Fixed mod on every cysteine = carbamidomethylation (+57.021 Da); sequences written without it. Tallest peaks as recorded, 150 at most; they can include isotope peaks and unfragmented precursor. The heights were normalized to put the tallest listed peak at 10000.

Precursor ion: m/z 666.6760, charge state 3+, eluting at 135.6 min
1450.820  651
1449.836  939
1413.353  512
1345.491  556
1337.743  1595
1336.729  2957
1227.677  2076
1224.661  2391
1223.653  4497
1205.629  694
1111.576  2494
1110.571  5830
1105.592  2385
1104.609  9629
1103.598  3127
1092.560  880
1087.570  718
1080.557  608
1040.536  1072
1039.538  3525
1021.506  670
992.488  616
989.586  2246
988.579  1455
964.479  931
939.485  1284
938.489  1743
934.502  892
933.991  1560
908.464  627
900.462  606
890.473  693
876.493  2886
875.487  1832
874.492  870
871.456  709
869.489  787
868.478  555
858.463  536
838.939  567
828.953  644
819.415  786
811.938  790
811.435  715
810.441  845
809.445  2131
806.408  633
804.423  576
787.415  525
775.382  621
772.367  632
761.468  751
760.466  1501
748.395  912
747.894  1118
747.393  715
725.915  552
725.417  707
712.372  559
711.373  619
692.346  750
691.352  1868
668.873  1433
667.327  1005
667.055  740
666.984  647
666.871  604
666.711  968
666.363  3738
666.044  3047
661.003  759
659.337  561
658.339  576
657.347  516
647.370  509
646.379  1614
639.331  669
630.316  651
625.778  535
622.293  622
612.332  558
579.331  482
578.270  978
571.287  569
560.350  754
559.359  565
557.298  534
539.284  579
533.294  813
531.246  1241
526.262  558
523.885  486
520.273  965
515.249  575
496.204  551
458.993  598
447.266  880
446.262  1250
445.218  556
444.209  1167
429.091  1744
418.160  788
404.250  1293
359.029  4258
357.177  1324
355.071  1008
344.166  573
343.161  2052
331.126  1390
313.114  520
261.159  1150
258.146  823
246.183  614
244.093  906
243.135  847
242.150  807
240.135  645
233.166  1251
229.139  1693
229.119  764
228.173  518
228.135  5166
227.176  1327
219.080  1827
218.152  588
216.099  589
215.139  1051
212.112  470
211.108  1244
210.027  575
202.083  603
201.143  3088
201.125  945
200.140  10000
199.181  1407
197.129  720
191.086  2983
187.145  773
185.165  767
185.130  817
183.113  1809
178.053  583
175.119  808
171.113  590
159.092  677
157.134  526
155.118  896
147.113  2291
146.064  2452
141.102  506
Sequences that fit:
* MSSNELLLATEYLEKEK (0.99)
PTMs: none; Calculated mass: 1997.0027 Da; Precursor error: +1.7 ppm; Matched intensity: 29%; Bonds covered: 13 of 16; Neutral mass: 1997.006 Da
Ion assignments: 147.11 y1 | 404.25 y3 | 533.29 y4 | 646.38 y5 | 809.45 y6 | 938.49 y7 | 1039.54 y8 | 520.27 y8++ | 1110.57 y9 | 1223.65 y10 | 612.33 y10++ | 1336.73 y11 | 668.87 y11++ | 1449.84 y12 | 725.42 y12++ | 890.47 y15++ | 933.99 y16++ | 219.08 b2 | 258.15 y2-H2O | 1092.56 y9-H2O | 191.09 a2 | 661.00 precursor-NH3+++ | 313.11 internal SNE-H2O | 331.13 internal SNE | 357.18 internal NEL | 418.16 internal SSNE | 444.21 internal SNEL | 725.92 y12++ 13C | 810.44 y6 13C | 939.49 y7 13C | 1040.54 y8 13C | 1111.58 y9 13C | 1224.66 y10 13C | 1337.74 y11 13C

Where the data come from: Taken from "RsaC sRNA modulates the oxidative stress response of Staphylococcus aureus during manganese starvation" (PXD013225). Derived from Staphylococcus aureus. Conditions of this sample: material: cytoplasmic proteins; method: label-free nanoLC-MS/MS. Digestion of the proteins employed trypsin.